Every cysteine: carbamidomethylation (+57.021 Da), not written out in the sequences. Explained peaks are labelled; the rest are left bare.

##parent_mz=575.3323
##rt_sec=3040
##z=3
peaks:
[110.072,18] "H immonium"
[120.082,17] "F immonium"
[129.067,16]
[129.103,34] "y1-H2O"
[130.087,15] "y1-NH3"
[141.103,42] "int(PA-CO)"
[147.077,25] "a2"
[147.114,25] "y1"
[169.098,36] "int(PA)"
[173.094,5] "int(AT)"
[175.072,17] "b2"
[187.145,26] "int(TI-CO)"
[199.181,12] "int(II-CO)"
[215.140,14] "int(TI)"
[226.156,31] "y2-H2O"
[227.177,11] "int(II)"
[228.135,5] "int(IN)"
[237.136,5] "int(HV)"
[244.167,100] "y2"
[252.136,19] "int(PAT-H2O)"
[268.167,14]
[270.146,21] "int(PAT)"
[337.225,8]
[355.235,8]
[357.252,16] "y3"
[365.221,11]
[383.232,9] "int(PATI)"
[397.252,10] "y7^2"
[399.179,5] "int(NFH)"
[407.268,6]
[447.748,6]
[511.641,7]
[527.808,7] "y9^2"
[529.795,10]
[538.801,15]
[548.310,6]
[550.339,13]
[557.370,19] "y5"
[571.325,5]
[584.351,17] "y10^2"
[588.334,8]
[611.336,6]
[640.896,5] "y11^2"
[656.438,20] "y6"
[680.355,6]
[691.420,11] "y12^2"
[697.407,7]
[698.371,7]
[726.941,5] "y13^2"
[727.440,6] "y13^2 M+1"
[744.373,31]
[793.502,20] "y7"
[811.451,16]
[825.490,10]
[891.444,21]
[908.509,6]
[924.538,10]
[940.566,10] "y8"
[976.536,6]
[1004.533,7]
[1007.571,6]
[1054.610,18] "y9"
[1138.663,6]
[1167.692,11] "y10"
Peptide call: SSPATIINFHVTVLPK (confident, 99%)
PTMs: none
Calculated monoisotopic mass: 1722.9669 Da
Mass error: +4.8 ppm
Backbone bonds with an ion: 13 of 15
Protein: Izumo sperm-egg fusion protein 1 (IZUMO1, Q8IYV9)
Location: 240-255
Organism: Homo sapiens
Measured neutral mass: 1722.975 Da

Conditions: Taxon: Homo sapiens. Fragmentation | HCD.